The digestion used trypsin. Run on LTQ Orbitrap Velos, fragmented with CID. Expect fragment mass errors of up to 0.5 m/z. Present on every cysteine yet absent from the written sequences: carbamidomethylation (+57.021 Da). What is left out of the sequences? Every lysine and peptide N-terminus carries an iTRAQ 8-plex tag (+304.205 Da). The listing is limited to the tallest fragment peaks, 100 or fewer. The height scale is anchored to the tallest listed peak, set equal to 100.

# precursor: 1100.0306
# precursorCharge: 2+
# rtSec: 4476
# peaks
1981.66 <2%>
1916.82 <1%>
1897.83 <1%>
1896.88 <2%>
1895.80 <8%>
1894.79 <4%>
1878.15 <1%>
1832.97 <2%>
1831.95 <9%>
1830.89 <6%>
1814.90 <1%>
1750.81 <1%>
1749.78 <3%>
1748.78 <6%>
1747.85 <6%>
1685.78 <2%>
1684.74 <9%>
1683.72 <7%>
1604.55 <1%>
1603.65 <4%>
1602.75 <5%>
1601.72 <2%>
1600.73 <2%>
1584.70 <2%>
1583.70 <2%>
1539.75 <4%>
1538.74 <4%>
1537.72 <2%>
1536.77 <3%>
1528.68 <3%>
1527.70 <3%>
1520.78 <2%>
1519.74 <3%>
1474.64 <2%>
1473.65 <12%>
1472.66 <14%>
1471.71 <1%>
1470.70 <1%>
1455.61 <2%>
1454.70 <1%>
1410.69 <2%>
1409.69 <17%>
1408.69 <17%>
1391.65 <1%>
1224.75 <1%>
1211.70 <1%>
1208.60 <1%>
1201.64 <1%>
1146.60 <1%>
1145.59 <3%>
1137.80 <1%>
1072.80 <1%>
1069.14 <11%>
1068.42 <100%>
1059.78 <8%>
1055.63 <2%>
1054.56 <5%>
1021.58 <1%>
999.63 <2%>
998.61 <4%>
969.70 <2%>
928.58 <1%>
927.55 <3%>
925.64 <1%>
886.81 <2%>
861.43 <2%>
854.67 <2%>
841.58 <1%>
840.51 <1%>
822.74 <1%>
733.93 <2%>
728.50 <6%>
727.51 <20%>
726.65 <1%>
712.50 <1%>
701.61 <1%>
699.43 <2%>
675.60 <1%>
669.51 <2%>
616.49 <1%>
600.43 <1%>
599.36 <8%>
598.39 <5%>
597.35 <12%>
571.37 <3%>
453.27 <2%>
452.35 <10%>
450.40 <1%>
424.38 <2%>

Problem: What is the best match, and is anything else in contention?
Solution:
1. FFQPTEM[Oxidation]ASQDFFQR, probability 0.99

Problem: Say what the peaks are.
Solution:
727.51  b3
1472.66  y12
597.35  y4
1473.65  y12 M+1
452.35  b1
599.36  b2
1747.85  y14
728.50  b3 M+1
1748.78  y14 M+1
1602.75  b11
1054.56  b6
598.39  y4 M+1
1603.65  b11 M+1
998.61  y8
1145.59  y9
571.37  a2
927.55  y7
1584.70  b11-H2O
1583.70  y13-NH3
424.38  a1
699.43  a3
1055.63  b6 M+1
453.27  b1 M+1
999.63  y8 M+1
928.58  y7 M+1
1146.60  y9 M+1
1201.64  b7
600.43  b2 M+1